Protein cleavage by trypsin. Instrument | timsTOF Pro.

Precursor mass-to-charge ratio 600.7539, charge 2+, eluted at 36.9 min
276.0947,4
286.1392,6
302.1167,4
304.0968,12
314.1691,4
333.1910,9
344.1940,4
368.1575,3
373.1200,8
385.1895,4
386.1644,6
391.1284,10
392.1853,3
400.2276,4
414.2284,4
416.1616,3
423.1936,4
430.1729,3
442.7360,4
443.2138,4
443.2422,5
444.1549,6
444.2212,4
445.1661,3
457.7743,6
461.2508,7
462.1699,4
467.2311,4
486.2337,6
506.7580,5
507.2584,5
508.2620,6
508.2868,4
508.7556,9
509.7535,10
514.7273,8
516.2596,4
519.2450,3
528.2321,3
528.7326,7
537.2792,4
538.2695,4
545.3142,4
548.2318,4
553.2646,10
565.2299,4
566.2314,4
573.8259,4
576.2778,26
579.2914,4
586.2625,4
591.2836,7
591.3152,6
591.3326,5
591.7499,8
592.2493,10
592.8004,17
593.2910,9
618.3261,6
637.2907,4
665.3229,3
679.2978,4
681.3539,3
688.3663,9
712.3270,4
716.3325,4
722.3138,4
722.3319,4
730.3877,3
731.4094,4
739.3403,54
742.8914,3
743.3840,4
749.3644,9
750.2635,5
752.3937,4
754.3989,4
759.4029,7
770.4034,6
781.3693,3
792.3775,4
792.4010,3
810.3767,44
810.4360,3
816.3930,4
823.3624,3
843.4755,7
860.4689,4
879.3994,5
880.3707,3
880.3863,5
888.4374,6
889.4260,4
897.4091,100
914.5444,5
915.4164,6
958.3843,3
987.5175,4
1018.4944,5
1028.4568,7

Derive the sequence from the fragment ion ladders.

Precursor record: m/z 600.7539 | charge 2+ | neutral mass 1199.493 Da.

y ladder, read from the C-terminal end, beginning with water plus a proton (19.018):
y2 333.1910: +314.1732 = a gap that fits K + W (order open)
y3 461.2508: +128.0598 = Q
y4 576.2778: +115.0270 = D
y5 739.3403: +163.0625 = Y
y6 810.3767: +71.0364 = A
y7 897.4091: +87.0324 = S
y8 1028.4568: +131.0477 = M
From the last y ion up to MH+: 172.04 = a gap that fits D + G (order open)

The b ladder begins at 1.007 (a proton) and is read from the N-terminus:
b(n) 304.0968: +303.0895 = an unassigned stretch
b(n) 391.1284: +87.0316 = S
b(n) 462.1699: +71.0415 = A

That gives <gap 172.04>MSAYDQ<gap 314.1732>; these steps do not settle the rest.

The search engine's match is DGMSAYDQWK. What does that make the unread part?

172.04 = DG (calculated 172.048)
314.1732 = WK (calculated 314.174)
Calculated mass 1199.492 Da; observed 1199.493 Da.

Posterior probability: 0.99
Peak identities: y2 +WK at 333.1910, y3 +Q at 461.2508, y4 +D at 576.2778, y5 +Y at 739.3403, y6 +A at 810.3767, y7 +S at 897.4091, y8 +M at 1028.4568, y8 2+ at 514.7273, b3 +DGM at 304.0968, b4 +S at 391.1284, b5 +A at 462.1699, y3-H2O at 443.2422, y3-NH3 at 444.2212, y5-NH3 at 722.3138, y6-H2O at 792.3775, y7-H2O at 879.3994, y7-NH3 at 880.3863, b4-H2O at 373.1200, b5-H2O at 444.1549, precursor-H2O 2+ at 591.7499, int. DQW at 430.1729, precursor-H2O 2+ iso1 at 592.2493